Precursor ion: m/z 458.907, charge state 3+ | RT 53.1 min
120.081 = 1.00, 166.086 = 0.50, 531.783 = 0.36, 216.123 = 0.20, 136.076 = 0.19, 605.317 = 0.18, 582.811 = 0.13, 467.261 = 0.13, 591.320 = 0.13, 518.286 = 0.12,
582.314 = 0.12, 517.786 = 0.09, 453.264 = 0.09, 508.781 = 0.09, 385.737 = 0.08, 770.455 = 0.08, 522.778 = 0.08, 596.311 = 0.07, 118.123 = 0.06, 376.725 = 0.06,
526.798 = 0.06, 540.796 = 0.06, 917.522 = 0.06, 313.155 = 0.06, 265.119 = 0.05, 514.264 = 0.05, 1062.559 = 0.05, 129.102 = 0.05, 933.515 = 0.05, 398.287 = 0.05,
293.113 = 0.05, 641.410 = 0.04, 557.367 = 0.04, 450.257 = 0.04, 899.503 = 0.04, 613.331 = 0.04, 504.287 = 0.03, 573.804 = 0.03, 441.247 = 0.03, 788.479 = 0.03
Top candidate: RLKKDEYEFF (confidence 99%)
Mods: none
Molecular formula: C65H95N15O18
Calculated mass: 1373.6980 Da
Explained intensity: 64%
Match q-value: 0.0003
From protein: Phenylalanine-4-hydroxylase (PAH, P00439)
Residues: 71-80
Taxon: Homo sapiens
Residues whose order the peaks leave open: R1-K3, K4-D5
Fragment matches: Imm-F 120.081 | Imm-Y 136.076 | y(1) 166.086 | int. EY-CO 265.119 | int. EY 293.113 | y(2) 313.155 | b(6)-H2O^2 376.725 | b(3) 398.287 | b(7)^2 467.261 | b(8)-H2O^2 522.778 | b(8)^2 531.783 | b(9)-H2O^2 596.311 | b(9)^2 605.317 | b(5) 641.410 | b(6) 770.455 | b(7) 933.515 | b(8) 1062.559

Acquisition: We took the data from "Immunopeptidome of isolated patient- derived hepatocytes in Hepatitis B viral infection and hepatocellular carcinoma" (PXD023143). Origin (species): Homo sapiens. Recorded for this sample: extract: HLA-I bound peptides (immunoprecipitation). No protease digestion was performed before the peptides were measured. Tandem mass spectra were obtained on Orbitrap Fusion Lumos by means of HCD fragmentation.